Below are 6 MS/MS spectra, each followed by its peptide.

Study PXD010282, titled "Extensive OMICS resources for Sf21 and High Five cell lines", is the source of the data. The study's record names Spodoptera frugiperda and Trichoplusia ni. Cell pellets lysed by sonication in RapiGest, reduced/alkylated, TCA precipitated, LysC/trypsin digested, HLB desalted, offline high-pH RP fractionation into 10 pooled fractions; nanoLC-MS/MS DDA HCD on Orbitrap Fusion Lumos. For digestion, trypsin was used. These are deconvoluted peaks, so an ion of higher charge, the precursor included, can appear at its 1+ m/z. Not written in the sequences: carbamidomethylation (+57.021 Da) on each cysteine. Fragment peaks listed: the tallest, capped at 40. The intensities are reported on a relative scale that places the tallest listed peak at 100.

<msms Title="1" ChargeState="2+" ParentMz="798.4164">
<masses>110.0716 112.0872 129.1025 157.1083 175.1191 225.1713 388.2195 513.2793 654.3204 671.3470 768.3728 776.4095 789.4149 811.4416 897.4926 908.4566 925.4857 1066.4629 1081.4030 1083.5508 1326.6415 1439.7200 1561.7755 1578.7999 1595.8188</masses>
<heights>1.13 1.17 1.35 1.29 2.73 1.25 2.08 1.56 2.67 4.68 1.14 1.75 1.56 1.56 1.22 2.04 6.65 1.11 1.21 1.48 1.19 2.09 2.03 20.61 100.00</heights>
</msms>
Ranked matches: {"RINEALNNPPTSGGR": "90%"}
Chemical formula: C65H110N24O23
Matched intensity: 80%
Fragment matches:
- imm(R-17), 112.0872
- y1-18, 157.1083
- y1, 175.1191
- b4, 513.2793
- y7-17, 654.3204
- y7, 671.3470
- parent-18^2+, 789.4149
- b7, 811.4416
- a8, 897.4926
- b8-17, 908.4566
- b8, 925.4857
- y11, 1083.5508
- y13, 1326.6415
- y14, 1439.7200
- parent, 1595.8188

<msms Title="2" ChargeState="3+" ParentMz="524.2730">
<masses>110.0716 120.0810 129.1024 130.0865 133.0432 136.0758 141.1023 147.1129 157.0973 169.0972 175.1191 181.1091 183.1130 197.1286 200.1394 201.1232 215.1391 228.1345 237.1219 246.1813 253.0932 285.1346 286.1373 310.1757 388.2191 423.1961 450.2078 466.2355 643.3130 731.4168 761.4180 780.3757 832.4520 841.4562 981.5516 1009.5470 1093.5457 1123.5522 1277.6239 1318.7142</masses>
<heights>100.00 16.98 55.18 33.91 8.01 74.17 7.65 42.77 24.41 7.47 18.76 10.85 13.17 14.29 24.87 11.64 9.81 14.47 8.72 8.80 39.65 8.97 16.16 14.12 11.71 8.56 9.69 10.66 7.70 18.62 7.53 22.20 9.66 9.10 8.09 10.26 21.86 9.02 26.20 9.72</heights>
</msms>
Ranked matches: {"HDPDRPLVYPAYK": "90%"}
Chemical formula: C73H107N19O20
Matched intensity: 52%
Fragment matches:
- imm(H), 110.0716
- y1-18, 129.1024
- y1-17, 130.0865
- imm(Y), 136.0758
- internal PA-28, 141.1023
- y1, 147.1129
- internal PA, 169.0972
- b2, 253.0932
- y2, 310.1757
- b9, 1093.5457
- y11, 1318.7142

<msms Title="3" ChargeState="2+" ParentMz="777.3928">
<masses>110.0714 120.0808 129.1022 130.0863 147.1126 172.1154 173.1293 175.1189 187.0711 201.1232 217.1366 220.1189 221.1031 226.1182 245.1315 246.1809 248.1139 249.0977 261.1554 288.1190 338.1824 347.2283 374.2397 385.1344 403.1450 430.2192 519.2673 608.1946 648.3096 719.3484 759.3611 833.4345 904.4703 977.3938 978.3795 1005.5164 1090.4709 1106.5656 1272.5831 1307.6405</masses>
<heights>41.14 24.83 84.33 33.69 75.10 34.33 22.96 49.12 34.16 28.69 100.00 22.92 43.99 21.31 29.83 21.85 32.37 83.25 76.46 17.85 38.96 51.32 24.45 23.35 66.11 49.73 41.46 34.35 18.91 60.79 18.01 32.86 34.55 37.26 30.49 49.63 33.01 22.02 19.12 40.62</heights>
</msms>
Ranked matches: {"QHEDDLEQLVTVK": "90%"}
Chemical formula: C66H108N18O25
Matched intensity: 35%
Fragment matches:
- imm(H), 110.0714
- y1-18, 129.1022
- y1-17, 130.0863
- y1, 147.1126
- y2, 246.1809
- b2-18, 248.1139
- b2-17, 249.0977
- y3, 347.2283
- b5-17, 608.1946
- b8-18, 977.3938
- b8-17, 978.3795
- b9-18, 1090.4709

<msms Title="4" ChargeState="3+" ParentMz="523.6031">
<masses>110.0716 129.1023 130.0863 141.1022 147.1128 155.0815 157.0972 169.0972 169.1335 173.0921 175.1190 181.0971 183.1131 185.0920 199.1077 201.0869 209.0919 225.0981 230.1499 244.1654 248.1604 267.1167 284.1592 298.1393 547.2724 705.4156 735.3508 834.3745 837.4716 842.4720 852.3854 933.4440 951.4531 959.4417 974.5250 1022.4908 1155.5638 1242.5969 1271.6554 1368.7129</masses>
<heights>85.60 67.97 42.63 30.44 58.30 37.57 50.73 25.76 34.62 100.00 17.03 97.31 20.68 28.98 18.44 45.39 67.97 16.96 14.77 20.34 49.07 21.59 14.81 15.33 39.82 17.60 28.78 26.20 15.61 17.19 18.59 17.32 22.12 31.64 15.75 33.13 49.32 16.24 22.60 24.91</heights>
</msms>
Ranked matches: {"AEPAEQTHSTVAVTK": "90%"}
Chemical formula: C66H109N19O25
Matched intensity: 41%
Fragment matches:
- imm(H), 110.0716
- y1-18, 129.1023
- y1-17, 130.0863
- y1, 147.1128
- a2, 173.0921
- b2, 201.0869
- y2-18, 230.1499
- y2, 248.1604
- b3, 298.1393
- y7, 705.4156
- y8, 842.4720
- y12, 1271.6554
- y13, 1368.7129

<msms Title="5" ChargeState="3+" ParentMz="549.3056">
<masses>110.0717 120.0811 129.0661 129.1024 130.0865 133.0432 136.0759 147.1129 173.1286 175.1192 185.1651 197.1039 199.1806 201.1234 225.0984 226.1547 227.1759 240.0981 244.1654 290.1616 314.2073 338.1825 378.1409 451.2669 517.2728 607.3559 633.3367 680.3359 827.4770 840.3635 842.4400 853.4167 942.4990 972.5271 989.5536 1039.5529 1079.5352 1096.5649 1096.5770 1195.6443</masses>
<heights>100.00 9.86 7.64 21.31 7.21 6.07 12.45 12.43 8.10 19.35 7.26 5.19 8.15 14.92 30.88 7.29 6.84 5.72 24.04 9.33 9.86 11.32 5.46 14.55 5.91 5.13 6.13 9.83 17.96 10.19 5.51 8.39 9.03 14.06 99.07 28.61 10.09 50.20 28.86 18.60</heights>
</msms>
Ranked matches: {"HSLLVGPDTTRPQPK": "99%"}
Chemical formula: C72H120N22O22
Matched intensity: 56%
Fragment matches:
- imm(H), 110.0717
- y1-18, 129.1024
- y1-17, 130.0865
- y1, 147.1129
- internal SL-28, 173.1286
- a2, 197.1039
- internal LL-28, 199.1806
- internal SL, 201.1234
- b2, 225.0984
- y2-18, 226.1547
- internal LL, 227.1759
- y2, 244.1654
- internal SLL, 314.2073
- b3, 338.1825
- b4, 451.2669
- b6, 607.3559
- y7, 827.4770
- y8, 942.4990
- y9, 1039.5529
- y10, 1096.5770
- y11, 1195.6443

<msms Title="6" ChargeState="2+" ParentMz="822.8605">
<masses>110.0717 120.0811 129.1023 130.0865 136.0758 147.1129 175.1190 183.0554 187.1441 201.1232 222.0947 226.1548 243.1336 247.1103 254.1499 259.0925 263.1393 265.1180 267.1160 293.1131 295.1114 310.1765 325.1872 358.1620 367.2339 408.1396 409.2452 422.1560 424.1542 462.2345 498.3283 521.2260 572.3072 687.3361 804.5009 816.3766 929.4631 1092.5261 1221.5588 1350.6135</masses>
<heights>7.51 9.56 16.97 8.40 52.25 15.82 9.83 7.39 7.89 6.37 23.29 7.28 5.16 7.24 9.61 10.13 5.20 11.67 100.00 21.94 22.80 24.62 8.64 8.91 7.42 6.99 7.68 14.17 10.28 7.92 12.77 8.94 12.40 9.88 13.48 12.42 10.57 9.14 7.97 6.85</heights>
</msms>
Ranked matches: {"MYEEYLEDYVYK": "99%"}
Chemical formula: C77H105N13O25S
Matched intensity: 74%
Fragment matches:
- y1-18, 129.1023
- y1-17, 130.0865
- imm(Y), 136.0758
- y1, 147.1129
- internal LE, 243.1336
- internal EE, 259.0925
- internal YV, 263.1393
- internal YE-28, 265.1180
- a2, 267.1160
- internal YE, 293.1131
- b2, 295.1114
- y2, 310.1765
- internal LED, 358.1620
- internal EDY, 408.1396
- y3, 409.2452
- internal YEE, 422.1560
- b3, 424.1542
- internal YLED, 521.2260
- y4, 572.3072
- y5, 687.3361
- y6, 816.3766
- y7, 929.4631
- y8, 1092.5261
- y9, 1221.5588
- y10, 1350.6135